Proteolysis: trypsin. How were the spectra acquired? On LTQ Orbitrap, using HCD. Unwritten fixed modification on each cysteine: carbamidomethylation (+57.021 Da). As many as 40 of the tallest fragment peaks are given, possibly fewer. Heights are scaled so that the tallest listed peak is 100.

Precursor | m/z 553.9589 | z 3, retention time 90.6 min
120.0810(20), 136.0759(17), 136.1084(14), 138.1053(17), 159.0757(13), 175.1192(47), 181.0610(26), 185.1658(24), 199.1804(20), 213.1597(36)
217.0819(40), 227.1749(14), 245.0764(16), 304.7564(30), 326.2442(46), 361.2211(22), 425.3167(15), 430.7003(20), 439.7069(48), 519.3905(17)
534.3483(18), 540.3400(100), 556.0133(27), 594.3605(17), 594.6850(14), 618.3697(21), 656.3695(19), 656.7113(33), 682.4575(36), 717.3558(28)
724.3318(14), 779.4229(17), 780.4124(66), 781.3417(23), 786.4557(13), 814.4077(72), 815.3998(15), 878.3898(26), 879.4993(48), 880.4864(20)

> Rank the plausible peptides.
(+28.03)-AILVDLEPGTM(+15.99)DSVR
Confidence: 0.90
Alternative assignments: n/a

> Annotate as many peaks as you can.
175.1192 [y1], 185.1658 [a2], 213.1597 [b2], 326.2442 [b3], 361.2211 [y3], 425.3167 [b4], 430.7003 [y8-H2O 2+], 439.7069 [y8 2+], 540.3400 [b5], 717.3558 [y7-CH4SO], 724.3318 [y6], 781.3417 [y7], 814.4077 [y8-CH4SO]

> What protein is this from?
Tubulin beta-3 chain (Tubb3, Q9ERD7), residues 63 to 77 (other genes whose proteins hold it: 3).

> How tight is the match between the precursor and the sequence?
Against the calculated m/z of 553.9589, the error is 0.0 ppm.

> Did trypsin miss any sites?
The peptide contains none.

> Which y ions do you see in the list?
y1, y3, y6, y7 and y8.